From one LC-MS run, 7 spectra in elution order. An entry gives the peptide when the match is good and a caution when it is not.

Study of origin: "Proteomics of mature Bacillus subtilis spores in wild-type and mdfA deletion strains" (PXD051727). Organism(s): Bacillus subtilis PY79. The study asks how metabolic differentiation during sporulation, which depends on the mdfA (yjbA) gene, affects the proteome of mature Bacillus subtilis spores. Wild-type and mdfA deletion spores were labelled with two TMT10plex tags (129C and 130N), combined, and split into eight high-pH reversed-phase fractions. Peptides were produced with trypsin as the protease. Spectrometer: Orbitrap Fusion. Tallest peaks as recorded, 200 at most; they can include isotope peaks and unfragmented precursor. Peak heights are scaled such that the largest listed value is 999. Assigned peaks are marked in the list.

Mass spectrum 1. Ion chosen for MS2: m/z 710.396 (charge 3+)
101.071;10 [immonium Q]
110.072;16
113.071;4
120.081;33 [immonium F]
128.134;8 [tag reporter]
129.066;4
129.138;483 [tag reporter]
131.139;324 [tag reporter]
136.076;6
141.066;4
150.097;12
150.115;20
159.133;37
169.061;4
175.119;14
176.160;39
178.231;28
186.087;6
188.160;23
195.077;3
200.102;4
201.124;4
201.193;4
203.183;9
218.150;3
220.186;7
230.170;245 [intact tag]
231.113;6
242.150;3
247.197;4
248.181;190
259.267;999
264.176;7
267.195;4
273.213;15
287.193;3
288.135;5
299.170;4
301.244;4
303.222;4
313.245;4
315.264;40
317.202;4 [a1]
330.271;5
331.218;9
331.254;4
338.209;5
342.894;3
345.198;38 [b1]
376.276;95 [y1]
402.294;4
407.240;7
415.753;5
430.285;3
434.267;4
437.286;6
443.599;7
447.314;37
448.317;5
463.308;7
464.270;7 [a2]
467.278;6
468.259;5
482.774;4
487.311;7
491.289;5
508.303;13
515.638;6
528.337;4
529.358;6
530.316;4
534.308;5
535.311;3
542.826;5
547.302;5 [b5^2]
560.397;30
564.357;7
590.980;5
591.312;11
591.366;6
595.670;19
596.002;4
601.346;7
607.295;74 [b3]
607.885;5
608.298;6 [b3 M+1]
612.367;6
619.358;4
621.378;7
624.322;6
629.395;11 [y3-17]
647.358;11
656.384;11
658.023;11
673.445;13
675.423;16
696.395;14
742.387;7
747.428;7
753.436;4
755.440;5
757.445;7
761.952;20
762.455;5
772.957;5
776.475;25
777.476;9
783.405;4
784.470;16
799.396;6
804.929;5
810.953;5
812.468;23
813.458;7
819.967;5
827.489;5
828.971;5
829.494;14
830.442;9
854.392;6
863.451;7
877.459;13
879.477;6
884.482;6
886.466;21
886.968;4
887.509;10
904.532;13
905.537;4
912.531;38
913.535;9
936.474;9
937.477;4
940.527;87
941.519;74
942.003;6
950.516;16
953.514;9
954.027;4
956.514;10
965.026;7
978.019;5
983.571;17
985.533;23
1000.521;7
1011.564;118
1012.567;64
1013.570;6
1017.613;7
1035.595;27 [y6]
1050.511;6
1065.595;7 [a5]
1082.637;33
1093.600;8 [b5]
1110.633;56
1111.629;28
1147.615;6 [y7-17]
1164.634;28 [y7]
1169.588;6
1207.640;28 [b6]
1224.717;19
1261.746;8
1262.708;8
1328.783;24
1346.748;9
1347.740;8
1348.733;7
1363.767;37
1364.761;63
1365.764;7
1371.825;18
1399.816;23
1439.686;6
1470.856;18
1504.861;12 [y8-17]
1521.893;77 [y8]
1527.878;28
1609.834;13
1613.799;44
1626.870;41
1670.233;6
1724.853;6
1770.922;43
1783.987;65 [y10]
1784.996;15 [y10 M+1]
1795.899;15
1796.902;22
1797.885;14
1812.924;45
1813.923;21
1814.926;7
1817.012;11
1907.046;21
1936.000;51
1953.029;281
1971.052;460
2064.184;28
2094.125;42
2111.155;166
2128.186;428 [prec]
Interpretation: [TMT6plex]-DFDK[TMT6plex]ENFQNRK[TMT6plex] isolated at M+1
P(correct): 0.80

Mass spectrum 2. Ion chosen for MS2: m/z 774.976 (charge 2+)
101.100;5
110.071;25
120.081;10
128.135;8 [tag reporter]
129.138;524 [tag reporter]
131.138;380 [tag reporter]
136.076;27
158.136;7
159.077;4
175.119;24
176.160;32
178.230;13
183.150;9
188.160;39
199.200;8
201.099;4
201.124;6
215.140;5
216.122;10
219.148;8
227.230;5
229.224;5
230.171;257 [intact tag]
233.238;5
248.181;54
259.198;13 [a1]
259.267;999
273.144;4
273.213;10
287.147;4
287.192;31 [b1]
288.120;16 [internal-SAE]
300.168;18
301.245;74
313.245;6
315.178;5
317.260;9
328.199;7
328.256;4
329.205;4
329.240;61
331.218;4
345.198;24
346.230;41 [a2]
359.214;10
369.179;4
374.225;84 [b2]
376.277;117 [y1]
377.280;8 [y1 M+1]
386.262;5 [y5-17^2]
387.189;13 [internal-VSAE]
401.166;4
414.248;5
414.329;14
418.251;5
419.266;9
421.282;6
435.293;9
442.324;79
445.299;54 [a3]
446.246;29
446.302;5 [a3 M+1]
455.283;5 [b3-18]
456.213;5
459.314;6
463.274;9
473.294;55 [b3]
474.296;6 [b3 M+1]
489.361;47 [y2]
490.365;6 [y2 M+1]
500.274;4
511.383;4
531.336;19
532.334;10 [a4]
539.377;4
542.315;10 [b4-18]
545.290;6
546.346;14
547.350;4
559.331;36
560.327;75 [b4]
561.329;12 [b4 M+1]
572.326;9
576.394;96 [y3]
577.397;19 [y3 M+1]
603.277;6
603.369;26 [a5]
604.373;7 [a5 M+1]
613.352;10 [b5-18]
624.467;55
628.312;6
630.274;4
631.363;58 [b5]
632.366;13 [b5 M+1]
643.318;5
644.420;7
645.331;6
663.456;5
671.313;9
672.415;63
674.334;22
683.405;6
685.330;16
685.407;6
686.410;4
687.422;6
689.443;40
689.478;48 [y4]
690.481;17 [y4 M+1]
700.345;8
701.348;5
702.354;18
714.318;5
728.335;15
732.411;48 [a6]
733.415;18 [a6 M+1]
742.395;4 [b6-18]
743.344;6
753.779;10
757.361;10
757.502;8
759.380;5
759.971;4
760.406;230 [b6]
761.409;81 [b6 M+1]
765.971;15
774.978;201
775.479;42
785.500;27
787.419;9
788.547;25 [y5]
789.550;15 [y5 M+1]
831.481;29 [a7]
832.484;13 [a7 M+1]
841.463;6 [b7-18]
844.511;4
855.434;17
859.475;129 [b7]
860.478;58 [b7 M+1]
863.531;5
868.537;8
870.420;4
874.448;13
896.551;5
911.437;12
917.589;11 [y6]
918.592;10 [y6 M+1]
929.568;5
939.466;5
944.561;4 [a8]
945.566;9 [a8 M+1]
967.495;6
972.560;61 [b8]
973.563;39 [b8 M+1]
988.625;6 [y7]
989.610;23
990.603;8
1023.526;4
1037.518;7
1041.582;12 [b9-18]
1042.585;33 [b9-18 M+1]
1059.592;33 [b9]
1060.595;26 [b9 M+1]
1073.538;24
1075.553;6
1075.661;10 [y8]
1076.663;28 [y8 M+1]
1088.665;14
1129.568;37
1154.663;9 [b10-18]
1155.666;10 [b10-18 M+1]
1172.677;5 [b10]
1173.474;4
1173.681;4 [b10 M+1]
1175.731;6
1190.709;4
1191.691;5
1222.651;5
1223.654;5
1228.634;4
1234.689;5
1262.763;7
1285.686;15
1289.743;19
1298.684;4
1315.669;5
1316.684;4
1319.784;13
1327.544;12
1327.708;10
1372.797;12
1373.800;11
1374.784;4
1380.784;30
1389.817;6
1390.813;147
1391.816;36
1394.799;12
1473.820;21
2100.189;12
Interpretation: [TMT6plex]-GSVSAEVISLK[TMT6plex] isolated at M+1
P(correct): 0.99
Monoisotopic mass: 1546.9336 Da; Intensity explained: 49%; Source protein: Transaldolase (tal, P19669); Position in protein: 53-63

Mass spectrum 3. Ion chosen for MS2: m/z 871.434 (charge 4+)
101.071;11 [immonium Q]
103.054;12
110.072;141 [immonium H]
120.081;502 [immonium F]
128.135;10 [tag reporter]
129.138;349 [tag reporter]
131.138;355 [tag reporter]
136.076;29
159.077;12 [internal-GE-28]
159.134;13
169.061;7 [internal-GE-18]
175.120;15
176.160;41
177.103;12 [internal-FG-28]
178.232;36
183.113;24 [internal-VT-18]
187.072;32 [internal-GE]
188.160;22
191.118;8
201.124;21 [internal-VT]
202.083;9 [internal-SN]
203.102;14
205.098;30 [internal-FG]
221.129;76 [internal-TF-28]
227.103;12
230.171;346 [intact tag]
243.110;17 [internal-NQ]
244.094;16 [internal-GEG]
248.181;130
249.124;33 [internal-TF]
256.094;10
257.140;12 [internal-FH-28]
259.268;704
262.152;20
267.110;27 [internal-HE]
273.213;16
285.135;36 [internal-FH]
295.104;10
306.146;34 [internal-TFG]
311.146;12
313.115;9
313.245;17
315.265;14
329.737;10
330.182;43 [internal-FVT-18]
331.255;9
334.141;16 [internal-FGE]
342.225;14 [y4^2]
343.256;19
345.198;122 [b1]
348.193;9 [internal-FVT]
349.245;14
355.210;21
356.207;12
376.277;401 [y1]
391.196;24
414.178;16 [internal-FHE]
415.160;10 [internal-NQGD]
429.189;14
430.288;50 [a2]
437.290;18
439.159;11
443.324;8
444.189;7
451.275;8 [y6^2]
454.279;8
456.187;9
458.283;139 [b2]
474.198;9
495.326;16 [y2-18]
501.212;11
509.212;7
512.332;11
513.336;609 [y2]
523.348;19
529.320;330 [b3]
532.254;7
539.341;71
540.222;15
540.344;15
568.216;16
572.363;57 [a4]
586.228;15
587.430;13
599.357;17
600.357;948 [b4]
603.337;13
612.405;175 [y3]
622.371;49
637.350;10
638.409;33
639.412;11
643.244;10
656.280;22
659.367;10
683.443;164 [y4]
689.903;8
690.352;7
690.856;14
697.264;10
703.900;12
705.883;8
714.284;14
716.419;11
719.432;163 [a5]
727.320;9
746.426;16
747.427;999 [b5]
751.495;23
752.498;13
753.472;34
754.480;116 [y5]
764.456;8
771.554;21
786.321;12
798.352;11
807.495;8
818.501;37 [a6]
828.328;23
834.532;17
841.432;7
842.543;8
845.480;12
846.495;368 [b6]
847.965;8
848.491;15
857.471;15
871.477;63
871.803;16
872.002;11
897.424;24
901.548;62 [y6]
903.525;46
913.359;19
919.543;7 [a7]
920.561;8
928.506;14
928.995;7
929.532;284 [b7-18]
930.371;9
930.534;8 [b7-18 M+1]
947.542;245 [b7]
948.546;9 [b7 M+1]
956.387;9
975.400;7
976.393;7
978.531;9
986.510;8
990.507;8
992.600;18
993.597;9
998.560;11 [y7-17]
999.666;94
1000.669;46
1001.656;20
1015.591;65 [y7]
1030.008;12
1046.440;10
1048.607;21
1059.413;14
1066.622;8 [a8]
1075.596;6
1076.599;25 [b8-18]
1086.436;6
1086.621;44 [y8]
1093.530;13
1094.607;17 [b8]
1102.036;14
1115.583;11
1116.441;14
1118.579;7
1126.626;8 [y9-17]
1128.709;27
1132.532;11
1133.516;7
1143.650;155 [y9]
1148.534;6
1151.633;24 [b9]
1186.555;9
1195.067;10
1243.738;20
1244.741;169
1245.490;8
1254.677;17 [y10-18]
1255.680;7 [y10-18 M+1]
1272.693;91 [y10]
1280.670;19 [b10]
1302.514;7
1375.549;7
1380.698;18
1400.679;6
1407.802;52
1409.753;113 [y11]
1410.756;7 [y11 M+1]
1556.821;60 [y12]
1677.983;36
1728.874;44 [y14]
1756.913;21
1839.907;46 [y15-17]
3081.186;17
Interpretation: [TMT6plex]-DIAAFVTFGEGSSNQGDFHEGANFAAVHK[TMT6plex] isolated at M+1
P(correct): 0.80
Could also be: [TMT6plex]-DIAAFVTFGEGSSN[Deamidated]QGDFHEGANFAAVHK[TMT6plex], probability 0.15
A deamidated peptide is hard to tell from a heavier isotope of the unmodified one.
Source protein: 2-oxoisovalerate dehydrogenase subunit alpha (bfmBAA, P37940); Position in protein: 145-173

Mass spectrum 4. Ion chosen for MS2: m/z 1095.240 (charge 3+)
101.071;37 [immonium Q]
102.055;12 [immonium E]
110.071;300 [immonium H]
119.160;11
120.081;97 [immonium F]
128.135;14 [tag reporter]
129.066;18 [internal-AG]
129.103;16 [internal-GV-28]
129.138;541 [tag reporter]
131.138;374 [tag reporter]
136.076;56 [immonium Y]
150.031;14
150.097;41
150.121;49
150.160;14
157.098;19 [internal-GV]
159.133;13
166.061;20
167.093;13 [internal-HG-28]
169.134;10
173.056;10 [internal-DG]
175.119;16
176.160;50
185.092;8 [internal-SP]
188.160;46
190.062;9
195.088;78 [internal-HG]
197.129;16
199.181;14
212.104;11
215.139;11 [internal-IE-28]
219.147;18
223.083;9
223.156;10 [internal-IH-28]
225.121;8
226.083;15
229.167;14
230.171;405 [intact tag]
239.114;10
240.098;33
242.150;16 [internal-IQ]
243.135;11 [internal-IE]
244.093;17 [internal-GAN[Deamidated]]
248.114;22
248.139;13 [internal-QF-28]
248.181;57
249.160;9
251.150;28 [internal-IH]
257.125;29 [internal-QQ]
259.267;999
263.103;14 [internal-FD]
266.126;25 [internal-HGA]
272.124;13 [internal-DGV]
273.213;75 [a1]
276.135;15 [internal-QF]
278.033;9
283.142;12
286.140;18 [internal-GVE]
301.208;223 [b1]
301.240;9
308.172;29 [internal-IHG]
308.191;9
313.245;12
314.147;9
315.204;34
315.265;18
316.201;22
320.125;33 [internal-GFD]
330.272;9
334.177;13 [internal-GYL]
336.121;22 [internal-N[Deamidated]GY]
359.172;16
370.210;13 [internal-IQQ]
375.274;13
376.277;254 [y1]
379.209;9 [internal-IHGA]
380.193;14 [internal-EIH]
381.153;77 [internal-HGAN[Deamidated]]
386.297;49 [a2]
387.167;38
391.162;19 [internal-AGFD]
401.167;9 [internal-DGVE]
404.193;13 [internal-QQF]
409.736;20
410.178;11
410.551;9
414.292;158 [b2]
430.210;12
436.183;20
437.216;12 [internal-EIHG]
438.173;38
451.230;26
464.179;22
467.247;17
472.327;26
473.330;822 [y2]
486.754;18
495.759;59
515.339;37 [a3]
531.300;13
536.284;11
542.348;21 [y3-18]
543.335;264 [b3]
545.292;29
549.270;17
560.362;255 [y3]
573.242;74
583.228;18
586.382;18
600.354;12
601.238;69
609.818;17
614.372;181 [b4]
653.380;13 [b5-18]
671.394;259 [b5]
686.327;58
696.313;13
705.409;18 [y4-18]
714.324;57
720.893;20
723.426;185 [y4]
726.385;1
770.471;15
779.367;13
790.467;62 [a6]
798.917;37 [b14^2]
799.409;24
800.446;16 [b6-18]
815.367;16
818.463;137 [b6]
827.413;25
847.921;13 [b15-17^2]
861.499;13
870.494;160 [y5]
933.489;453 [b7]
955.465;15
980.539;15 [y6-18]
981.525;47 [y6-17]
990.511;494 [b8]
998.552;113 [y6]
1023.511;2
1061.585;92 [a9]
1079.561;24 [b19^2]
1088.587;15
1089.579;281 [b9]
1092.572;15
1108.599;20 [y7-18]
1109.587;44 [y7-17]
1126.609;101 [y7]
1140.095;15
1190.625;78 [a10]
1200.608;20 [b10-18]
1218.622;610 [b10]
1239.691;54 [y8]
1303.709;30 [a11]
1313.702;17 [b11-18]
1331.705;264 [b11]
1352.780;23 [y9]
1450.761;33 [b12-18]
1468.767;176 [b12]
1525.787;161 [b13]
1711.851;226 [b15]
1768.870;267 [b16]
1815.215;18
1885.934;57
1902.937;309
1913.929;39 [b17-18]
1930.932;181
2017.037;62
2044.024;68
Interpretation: [TMT6plex]-AIEAGFDGVEIHGAN[Deamidated]GYLIQQFYSPK[TMT6plex]
P(correct): 0.90
Monoisotopic mass: 3282.6967 Da; Intensity explained: 74%; Source protein: Probable NADH-dependent flavin oxidoreductase YqiG (yqiG, P54524); Position in protein: 158-183

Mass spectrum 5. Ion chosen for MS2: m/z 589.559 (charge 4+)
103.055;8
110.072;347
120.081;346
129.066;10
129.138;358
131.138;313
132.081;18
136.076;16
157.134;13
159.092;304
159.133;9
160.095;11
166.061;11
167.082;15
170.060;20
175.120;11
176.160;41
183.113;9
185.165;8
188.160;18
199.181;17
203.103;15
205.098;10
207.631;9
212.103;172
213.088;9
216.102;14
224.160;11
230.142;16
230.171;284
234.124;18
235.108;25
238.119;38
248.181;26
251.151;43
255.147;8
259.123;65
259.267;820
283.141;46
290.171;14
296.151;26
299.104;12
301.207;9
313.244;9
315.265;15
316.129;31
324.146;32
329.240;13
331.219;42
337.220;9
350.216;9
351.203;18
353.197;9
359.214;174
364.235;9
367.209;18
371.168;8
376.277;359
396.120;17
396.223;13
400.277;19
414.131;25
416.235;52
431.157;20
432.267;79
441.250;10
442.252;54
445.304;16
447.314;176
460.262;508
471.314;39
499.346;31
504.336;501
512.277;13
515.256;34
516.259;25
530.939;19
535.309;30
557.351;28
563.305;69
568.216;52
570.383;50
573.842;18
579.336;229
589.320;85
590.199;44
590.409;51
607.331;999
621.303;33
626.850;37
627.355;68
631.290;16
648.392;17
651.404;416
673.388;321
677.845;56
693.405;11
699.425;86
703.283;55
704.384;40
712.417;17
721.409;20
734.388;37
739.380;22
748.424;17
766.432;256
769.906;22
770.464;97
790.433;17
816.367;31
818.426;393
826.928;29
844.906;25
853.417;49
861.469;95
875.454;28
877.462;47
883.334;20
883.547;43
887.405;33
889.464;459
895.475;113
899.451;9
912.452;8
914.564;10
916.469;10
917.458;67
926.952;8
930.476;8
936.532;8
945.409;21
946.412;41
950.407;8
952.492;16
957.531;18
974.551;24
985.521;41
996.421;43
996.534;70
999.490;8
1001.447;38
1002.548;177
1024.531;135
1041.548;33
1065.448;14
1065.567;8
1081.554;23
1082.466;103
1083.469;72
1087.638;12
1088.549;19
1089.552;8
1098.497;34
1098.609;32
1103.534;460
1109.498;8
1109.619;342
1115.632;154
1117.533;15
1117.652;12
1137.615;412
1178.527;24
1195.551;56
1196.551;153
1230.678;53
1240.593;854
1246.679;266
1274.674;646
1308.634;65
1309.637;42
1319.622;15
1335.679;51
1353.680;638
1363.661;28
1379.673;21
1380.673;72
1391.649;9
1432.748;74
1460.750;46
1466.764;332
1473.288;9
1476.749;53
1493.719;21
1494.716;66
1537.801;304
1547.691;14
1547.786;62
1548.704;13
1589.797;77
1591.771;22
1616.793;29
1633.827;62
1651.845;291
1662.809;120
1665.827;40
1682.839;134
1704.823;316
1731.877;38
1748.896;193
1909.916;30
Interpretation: unknown

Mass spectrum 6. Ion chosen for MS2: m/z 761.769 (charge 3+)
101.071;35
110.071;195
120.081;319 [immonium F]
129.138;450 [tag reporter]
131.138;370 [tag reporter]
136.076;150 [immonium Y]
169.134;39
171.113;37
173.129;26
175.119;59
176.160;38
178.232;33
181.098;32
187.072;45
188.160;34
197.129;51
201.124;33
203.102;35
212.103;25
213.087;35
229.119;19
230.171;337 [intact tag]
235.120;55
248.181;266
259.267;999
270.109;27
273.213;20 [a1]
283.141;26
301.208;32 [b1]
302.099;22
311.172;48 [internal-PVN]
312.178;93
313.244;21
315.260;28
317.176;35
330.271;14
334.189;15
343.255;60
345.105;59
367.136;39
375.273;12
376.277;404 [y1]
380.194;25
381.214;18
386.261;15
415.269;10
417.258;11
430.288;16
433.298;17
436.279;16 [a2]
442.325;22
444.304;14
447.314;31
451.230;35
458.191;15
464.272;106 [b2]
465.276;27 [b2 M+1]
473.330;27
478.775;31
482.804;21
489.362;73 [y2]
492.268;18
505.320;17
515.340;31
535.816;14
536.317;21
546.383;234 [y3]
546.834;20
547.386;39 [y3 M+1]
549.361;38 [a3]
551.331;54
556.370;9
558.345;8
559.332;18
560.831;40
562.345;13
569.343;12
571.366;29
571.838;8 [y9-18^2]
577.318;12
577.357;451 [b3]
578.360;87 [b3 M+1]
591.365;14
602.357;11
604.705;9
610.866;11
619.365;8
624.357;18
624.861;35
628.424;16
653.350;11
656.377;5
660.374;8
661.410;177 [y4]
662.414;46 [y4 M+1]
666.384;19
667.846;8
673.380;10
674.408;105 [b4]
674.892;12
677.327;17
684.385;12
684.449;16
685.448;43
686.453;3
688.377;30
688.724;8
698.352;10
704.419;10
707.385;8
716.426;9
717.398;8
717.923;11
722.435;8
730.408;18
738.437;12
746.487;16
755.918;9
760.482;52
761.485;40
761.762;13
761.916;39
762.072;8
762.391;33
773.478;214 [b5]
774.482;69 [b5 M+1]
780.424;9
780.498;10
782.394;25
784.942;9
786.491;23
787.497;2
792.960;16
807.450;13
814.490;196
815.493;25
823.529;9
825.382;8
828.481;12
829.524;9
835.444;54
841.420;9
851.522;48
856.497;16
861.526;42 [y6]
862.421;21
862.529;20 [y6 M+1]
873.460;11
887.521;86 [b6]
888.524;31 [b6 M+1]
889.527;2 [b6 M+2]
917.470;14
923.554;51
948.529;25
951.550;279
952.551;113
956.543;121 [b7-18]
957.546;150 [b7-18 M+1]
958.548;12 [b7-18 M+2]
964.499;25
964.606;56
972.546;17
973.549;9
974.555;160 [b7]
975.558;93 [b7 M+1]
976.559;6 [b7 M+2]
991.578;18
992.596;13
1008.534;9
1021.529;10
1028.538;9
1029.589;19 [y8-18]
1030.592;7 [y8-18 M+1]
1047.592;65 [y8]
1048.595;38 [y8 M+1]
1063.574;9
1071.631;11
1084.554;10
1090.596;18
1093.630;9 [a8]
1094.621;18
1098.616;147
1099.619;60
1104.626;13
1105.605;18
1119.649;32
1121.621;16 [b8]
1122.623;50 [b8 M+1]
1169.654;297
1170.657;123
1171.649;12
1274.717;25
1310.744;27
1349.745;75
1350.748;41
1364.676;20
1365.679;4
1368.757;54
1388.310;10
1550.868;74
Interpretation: [TMT6plex]-AYLPVNSFLGETVDGIK[TMT6plex] isolated at M+2
P(correct): 0.99
Monoisotopic mass: 2280.2771 Da; Intensity explained: 44%; Source protein: Ribosomal protein L11 methyltransferase (prmA, P54460); Position in protein: 66-82

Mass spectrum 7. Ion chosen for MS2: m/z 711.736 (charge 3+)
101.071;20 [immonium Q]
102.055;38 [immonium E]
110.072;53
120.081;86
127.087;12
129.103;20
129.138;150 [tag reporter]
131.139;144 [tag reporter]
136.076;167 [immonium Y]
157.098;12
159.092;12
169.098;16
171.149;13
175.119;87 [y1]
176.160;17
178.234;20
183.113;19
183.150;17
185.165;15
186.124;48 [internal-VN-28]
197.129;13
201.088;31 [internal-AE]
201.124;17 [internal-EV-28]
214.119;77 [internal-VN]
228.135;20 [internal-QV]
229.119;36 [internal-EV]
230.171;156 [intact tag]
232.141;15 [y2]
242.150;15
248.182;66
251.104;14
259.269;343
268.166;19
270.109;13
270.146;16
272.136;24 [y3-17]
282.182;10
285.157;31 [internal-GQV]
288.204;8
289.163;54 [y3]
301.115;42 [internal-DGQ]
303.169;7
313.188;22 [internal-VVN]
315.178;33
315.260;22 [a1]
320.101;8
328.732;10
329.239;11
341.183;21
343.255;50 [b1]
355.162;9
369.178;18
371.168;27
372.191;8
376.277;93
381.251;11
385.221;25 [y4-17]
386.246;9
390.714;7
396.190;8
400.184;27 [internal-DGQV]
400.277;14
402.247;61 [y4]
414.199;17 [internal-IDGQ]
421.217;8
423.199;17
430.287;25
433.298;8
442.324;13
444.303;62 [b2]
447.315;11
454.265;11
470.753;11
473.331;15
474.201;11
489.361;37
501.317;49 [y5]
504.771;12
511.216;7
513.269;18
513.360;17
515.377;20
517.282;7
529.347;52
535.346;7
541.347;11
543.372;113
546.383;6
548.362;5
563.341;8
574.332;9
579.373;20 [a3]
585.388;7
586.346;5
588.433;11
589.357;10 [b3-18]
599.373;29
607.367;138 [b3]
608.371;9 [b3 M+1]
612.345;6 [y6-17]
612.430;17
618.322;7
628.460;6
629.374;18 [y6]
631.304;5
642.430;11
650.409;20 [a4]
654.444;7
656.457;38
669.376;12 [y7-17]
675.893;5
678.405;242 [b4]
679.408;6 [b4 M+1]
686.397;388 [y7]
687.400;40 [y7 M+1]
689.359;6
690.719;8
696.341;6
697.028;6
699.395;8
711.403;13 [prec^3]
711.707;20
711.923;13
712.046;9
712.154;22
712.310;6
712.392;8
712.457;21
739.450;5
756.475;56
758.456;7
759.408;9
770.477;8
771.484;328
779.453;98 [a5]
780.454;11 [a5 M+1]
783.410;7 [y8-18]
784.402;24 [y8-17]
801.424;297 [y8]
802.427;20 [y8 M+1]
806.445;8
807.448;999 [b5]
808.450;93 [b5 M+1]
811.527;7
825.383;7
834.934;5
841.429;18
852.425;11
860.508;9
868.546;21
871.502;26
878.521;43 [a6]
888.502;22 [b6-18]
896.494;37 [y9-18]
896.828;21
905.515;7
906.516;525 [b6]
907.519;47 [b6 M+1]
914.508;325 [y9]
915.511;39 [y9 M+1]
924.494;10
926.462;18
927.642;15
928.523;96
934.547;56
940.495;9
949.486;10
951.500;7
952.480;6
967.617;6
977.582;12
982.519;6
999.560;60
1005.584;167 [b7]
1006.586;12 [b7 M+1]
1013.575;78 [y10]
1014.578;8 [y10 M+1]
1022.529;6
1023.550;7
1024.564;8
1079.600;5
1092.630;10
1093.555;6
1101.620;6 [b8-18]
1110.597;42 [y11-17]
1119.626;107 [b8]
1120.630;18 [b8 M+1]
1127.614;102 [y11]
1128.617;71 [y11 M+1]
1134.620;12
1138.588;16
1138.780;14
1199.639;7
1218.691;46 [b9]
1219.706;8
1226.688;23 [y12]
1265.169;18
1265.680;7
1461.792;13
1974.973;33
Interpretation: [TMT6plex]-LTYAEVVNVIDGQVLGGR isolated at M+1
P(correct): 0.99
Monoisotopic mass: 2131.1840 Da; Intensity explained: 66%; Source protein: Uncharacterized protein YtoI (ytoI, O34921); Position in protein: 72-89